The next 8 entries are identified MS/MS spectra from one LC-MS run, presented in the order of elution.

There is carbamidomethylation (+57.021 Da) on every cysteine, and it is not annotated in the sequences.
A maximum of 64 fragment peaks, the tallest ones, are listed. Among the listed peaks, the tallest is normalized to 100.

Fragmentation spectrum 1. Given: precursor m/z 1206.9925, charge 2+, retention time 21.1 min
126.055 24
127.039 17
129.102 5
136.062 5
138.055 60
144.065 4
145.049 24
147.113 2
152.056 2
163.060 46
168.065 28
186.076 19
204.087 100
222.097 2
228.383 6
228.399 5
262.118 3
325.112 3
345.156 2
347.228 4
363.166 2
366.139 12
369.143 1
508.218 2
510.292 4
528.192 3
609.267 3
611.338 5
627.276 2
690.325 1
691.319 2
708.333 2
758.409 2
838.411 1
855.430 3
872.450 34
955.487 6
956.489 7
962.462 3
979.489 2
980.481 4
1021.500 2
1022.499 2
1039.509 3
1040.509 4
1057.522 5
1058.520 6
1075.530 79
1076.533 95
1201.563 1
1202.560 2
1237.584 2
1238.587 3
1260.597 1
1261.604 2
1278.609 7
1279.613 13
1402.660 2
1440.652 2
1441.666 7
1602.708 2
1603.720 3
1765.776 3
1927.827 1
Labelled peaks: y1 +K at 147.113 | y3 +TV at 347.228 | y4 +Y at 510.292 | y5 +T at 611.338 | y6 +F at 758.409 | b2 +NF at 262.118 | b3 +T at 363.166 | b5 +YT at 627.276 | y1-H2O at 129.102 | b3-H2O at 345.156 | b4-H2O at 508.218 | b5-H2O at 609.267 | b6-H2O at 708.333 | oxonium HexNAc fragment at 138.055 | oxonium HexNAc fragment at 144.065 | oxonium HexNAc-2H2O at 168.065 | oxonium HexNAc-H2O at 186.076 | oxonium HexNAc at 204.087 | oxonium HexHexNAc at 366.139 | oxonium Hex2HexNAc at 528.192 | Y0 at 872.450 | Y1 at 1075.530 | Y2 at 1278.609 | Y3 at 1440.652 | Y4 at 1602.708 | Y1 13C at 1076.533 | Y4 13C at 1603.720
Candidate: N[+1540.5285]FTYTVK
ID confidence: fairly confident
Backbone bonds with an ion: 6 of 6

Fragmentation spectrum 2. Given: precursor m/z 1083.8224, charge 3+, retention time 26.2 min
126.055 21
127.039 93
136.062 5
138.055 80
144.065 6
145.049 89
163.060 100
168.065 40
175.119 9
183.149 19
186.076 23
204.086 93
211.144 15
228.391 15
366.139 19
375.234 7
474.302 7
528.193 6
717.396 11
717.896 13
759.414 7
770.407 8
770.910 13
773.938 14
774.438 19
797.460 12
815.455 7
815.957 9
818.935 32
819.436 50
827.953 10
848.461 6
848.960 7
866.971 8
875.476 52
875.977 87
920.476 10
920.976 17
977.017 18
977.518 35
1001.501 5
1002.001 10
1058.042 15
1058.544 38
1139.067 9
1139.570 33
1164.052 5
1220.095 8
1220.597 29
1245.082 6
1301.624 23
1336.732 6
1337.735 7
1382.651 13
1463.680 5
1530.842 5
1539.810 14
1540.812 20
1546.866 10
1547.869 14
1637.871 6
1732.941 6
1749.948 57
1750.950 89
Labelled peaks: y1 +R at 175.119 | y3 +TV at 375.234 | y4 +V at 474.302 | y7 +SHV at 797.460 | y12 at 1336.732 | y13(2+) +P at 717.396 | b2 +IP at 211.144 | b8-H2O at 819.436 | a2 at 183.149 | oxonium HexNAc fragment at 138.055 | oxonium HexNAc fragment at 144.065 | oxonium HexNAc-2H2O at 168.065 | oxonium HexNAc-H2O at 186.076 | oxonium HexNAc at 204.086 | oxonium HexHexNAc at 366.139 | oxonium Hex2HexNAc at 528.193 | Y0(2+) at 773.938 | Y1(2+) at 875.476 | Y2(2+) at 977.017 | Y3(2+) at 1058.042 | Y4(2+) at 1139.067 | Y5(2+) at 1220.095 | Y0 at 1546.866 | Y1 at 1749.948 | y13(2+) 13C at 717.896 | Y0(2+) 13C at 774.438 | Y1(2+) 13C at 875.977 | Y2(2+) 13C at 977.518 | y12 13C at 1337.735 | Y0 13C at 1547.869 | Y1 13C at 1750.950
Candidate: IPPQTN[+1702.5813]VSHVVTVR
ID confidence: fairly confident
Backbone bonds with an ion: 6 of 13

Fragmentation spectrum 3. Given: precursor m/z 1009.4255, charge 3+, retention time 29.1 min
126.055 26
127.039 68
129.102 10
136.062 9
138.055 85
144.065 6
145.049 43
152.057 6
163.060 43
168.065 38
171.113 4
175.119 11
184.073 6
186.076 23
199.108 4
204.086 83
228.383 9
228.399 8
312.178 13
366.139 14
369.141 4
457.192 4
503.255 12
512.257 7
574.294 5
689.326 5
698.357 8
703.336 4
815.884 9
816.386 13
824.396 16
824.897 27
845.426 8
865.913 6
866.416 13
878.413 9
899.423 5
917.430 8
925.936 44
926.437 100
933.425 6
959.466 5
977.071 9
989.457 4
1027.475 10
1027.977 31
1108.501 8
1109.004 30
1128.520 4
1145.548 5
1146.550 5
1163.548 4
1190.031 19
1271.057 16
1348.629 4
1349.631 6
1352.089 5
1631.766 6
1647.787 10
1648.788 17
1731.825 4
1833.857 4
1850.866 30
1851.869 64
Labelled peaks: y1 +R at 175.119 | y2 +H at 312.178 | y4 +AE at 512.257 | y6 +SV at 698.357 | y7 +F at 845.426 | y8 +N at 959.466 | y9 +W at 1145.548 | b6 at 689.326 | y9-NH3 at 1128.520 | oxonium HexNAc fragment at 138.055 | oxonium HexNAc fragment at 144.065 | oxonium HexNAc-2H2O at 168.065 | oxonium HexNAc-H2O at 186.076 | oxonium HexNAc at 204.086 | oxonium HexHexNAc at 366.139 | Y0(2+) at 824.396 | Y1(2+) at 925.936 | Y2(2+) at 1027.475 | Y3(2+) at 1108.501 | Y0 at 1647.787 | Y1 at 1850.866 | internal VA at 171.113 | Y0(2+) 13C at 824.897 | y9 13C at 1146.550 | Y0 13C at 1648.788 | Y1 13C at 1851.869
Candidate: TGSEKWN[+1378.4757]FSVAEHR
ID confidence: fairly confident
Backbone bonds with an ion: 7 of 13

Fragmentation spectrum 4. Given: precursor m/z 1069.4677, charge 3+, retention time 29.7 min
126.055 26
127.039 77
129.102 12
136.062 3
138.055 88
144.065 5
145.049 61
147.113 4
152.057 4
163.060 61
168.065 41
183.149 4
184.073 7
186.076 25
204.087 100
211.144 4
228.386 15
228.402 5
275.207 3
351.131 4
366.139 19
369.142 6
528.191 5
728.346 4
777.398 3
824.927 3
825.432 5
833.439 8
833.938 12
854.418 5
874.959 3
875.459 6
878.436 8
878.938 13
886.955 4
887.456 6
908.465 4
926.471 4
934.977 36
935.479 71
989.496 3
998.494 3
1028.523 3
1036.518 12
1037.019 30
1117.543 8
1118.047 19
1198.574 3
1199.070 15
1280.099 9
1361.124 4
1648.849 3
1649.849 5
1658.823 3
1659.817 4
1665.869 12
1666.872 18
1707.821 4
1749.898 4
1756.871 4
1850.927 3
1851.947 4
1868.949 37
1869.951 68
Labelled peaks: y1 +K at 147.113 | y2 +K at 275.207 | b2 +IP at 211.144 | b7 at 728.346 | y1-H2O at 129.102 | a2 at 183.149 | oxonium HexNAc fragment at 138.055 | oxonium HexNAc fragment at 144.065 | oxonium HexNAc-2H2O at 168.065 | oxonium HexNAc-H2O at 186.076 | oxonium HexNAc at 204.087 | oxonium HexHexNAc at 366.139 | oxonium Hex2HexNAc at 528.191 | Y0(2+) at 833.439 | Y1(2+) at 934.977 | Y2(2+) at 1036.518 | Y3(2+) at 1117.543 | Y4(2+) at 1198.574 | Y0 at 1665.869 | Y1 at 1868.949 | Y0(2+) 13C at 833.938 | Y1(2+) 13C at 935.479 | Y2(2+) 13C at 1037.019 | Y3(2+) 13C at 1118.047 | Y0 13C at 1666.872 | Y1 13C at 1869.951
Candidate: IPSTEAELN[+1540.5285]STTFKK
ID confidence: fairly confident
Backbone bonds with an ion: 4 of 14

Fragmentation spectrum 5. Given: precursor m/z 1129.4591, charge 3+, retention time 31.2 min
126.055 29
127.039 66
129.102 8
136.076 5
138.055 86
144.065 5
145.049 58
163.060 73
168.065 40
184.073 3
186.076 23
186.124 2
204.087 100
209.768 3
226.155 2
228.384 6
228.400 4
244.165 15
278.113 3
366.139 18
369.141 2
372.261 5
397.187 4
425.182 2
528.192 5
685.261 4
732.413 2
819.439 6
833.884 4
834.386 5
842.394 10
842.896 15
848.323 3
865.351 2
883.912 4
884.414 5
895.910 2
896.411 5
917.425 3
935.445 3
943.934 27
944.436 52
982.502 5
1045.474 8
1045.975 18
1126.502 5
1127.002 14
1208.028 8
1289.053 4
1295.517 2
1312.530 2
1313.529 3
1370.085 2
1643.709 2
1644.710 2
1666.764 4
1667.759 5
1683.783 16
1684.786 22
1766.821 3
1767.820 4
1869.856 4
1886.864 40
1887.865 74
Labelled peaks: y2 +PK at 244.165 | y3 +K at 372.261 | y6 +CTV at 732.413 | y7 +S at 819.439 | y8 +Y at 982.502 | b3 +YGG at 278.113 | b4 +F at 425.182 | b7 +YNY at 865.351 | b11 at 1312.530 | y1-H2O at 129.102 | y2-H2O at 226.155 | b6-NH3 at 685.261 | b7-NH3 at 848.323 | a4 at 397.187 | oxonium HexNAc fragment at 138.055 | oxonium HexNAc fragment at 144.065 | oxonium HexNAc-2H2O at 168.065 | oxonium HexNAc-H2O at 186.076 | oxonium HexNAc at 204.087 | oxonium HexHexNAc at 366.139 | oxonium Hex2HexNAc at 528.192 | Y0(2+) at 842.394 | Y1(2+) at 943.934 | Y2(2+) at 1045.474 | Y3(2+) at 1126.502 | Y0 at 1683.783 | Y1 at 1886.864 | immonium Y at 136.076 | Y0(2+) 13C at 842.896 | Y1(2+) 13C at 944.436 | Y2(2+) 13C at 1045.975 | Y3(2+) 13C at 1127.002 | b11 13C at 1313.529 | Y0 13C at 1684.786 | Y1 13C at 1887.865
Candidate: YGGFYN[+1702.5813]YSCTVKPK
ID confidence: fairly confident
Backbone bonds with an ion: 7 of 13

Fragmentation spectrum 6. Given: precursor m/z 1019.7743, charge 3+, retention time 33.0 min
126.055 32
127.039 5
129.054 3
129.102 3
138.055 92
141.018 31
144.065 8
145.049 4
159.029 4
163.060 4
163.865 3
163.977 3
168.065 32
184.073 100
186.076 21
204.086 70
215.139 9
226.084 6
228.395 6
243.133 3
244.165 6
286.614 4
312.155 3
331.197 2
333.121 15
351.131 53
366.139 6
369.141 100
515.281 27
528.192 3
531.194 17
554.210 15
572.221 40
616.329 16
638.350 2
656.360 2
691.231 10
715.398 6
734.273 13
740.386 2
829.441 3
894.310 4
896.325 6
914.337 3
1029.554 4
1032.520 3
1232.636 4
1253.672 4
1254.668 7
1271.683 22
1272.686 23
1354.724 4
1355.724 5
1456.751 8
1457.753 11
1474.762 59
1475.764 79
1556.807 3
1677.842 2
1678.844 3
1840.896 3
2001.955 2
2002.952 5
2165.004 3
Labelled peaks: y2 +PK at 244.165 | y3 +S at 331.197 | y5 +PS at 515.281 | y6 +T at 616.329 | y7 +V at 715.398 | y8 +N at 829.441 | y10 +SL at 1029.554 | b2 +EI at 243.133 | b6 at 656.360 | y1-H2O at 129.102 | b3-H2O at 312.155 | b6-H2O at 638.350 | b7-NH3 at 740.386 | a2 at 215.139 | oxonium HexNAc fragment at 138.055 | oxonium HexNAc fragment at 144.065 | oxonium HexNAc-2H2O at 168.065 | oxonium HexNAc-H2O at 186.076 | oxonium HexNAc at 204.086 | oxonium HexHexNAc at 366.139 | oxonium Hex2HexNAc at 528.192 | Y0 at 1271.683 | Y1 at 1474.762 | Y2 at 1677.842 | Y4 at 2001.955 | Y0 13C at 1272.686 | Y1 13C at 1475.764 | Y2 13C at 1678.844 | Y4 13C at 2002.952
Candidate: EISLN[+1784.6344]VTPSSPK as its M+1 isotope
ID confidence: fairly confident
Backbone bonds with an ion: 7 of 11

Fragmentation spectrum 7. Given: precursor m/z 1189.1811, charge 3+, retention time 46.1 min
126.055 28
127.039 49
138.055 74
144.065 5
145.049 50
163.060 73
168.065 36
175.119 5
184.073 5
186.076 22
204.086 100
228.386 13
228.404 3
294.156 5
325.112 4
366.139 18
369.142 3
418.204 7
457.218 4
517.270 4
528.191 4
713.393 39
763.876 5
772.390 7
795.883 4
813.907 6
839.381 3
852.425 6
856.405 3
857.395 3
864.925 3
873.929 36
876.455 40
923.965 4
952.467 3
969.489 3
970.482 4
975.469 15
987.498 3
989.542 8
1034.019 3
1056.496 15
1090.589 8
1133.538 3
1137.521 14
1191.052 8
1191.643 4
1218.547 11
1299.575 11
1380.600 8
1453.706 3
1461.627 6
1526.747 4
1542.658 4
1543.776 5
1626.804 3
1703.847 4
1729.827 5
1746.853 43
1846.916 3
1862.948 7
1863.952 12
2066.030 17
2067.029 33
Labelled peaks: y1 +R at 175.119 | y3 +NE at 418.204 | y4 +V at 517.270 | y6 +PV at 713.393 | y7 +Y at 876.455 | y8 +I at 989.542 | y9 +T at 1090.589 | y10 +T at 1191.643 | b9 at 987.498 | b8-H2O at 856.405 | b8-NH3 at 857.395 | b9-H2O at 969.489 | b10-NH3 at 1133.538 | oxonium HexNAc fragment at 138.055 | oxonium HexNAc fragment at 144.065 | oxonium HexNAc-2H2O at 168.065 | oxonium HexNAc-H2O at 186.076 | oxonium HexNAc at 204.086 | oxonium HexHexNAc at 366.139 | oxonium Hex2HexNAc at 528.191 | Y0 at 1862.948 | Y1 at 2066.030 | Y0 13C at 1863.952 | Y1 13C at 2067.029
Candidate: IDLSEN[+1702.5813]TTIYPVVNER
ID confidence: fairly confident
Backbone bonds with an ion: 8 of 15

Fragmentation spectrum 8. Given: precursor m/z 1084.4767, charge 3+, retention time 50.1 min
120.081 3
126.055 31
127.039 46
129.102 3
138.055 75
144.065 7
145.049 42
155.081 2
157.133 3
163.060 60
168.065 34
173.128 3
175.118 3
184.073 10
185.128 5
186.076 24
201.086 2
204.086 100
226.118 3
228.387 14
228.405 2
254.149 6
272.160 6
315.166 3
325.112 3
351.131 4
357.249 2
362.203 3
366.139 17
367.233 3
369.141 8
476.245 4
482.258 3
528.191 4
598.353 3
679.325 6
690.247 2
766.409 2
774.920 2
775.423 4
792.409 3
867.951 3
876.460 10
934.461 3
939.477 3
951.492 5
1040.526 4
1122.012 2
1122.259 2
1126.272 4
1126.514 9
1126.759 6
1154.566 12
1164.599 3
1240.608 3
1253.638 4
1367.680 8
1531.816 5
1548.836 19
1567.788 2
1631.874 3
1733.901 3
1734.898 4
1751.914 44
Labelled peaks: y3 +NTK at 362.203 | y4 +N at 476.245 | y8 at 951.492 | y10 +NV at 1164.599 | b2 +LA at 185.128 | b3 +S at 272.160 | b6 +INV at 598.353 | y1-H2O at 129.102 | y8-NH3 at 934.461 | b3-H2O at 254.149 | b4-H2O at 367.233 | b5-NH3 at 482.258 | a2 at 157.133 | oxonium HexNAc fragment at 138.055 | oxonium HexNAc fragment at 144.065 | oxonium HexNAc-2H2O at 168.065 | oxonium HexNAc-H2O at 186.076 | oxonium HexNAc at 204.086 | oxonium HexHexNAc at 366.139 | oxonium Hex2HexNAc at 528.191 | Y0(2+) at 774.920 | Y1(2+) at 876.460 | Y0 at 1548.836 | Y1 at 1751.914 | internal SIN at 315.166 | immonium F at 120.081 | Y0(2+) 13C at 775.423
Candidate: LASINVNTFIN[+1702.5813]NTK
ID confidence: fairly confident
Backbone bonds with an ion: 6 of 13

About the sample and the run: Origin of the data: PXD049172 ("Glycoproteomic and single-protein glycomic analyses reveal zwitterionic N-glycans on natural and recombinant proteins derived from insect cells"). Species listed for the study: Spodoptera frugiperda and Trichoplusia ni. Sf9 cells grown 4 days in plain IPL-41 medium, lysed in urea, reduced, alkylated and trypsin-digested; C18-SPE cleanup, then IP-HILIC (TSK-Amide 80) glycopeptide fractionation; data-dependent nanoLC-ESI-MS/MS on an Orbitrap Exploris 480. Sample details: strain: Sf9; material: whole cell lysate; medium: IPL-41 medium without additives; time: 4 days; extract: tryptic glycopeptides, IP-HILIC enriched; fraction: IP-HILIC fraction 35. The protease here was trypsin. What were the spectra measured on? Orbitrap Exploris 480.